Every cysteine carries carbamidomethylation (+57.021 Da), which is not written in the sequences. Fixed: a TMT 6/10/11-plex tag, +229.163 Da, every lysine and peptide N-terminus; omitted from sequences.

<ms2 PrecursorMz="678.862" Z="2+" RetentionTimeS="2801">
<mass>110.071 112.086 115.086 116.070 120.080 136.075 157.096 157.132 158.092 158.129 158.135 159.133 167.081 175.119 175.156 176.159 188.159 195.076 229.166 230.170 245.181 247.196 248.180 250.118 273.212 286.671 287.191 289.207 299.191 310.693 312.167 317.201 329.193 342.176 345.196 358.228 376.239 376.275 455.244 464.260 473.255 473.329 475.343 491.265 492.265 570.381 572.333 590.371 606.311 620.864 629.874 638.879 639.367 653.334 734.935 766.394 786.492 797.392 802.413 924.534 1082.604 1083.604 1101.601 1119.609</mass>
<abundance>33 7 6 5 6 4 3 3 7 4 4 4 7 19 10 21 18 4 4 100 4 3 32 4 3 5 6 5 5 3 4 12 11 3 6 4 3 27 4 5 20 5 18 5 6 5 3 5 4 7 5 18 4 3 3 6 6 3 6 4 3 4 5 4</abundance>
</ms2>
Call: AGDVET[Phospho]VK, firm
Mods: phosphorylation on T6 | Formula: C50[13C]8H100N11[15N]2O21P | Explained intensity: 33% | Bond coverage: 4 of 7 | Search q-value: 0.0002 | Species: Homo sapiens | Neutral mass: 1355.709 Da
Ions assigned: 376.275: y1; 475.343: y2; 358.228: b2; 473.255: b3; 786.492: y5-H3PO4; 455.244: b3-H2O; 273.212: a1; 629.874: precursor-H3PO4++; 230.170: whole tag

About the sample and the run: Taxon: Homo sapiens. Conditions of this sample: strain: KKU-100; material: biliary tract cancer cells; extract: IMAC phosphopeptide enrichment. Digestion protease: trypsin. Recorded on Q Exactive.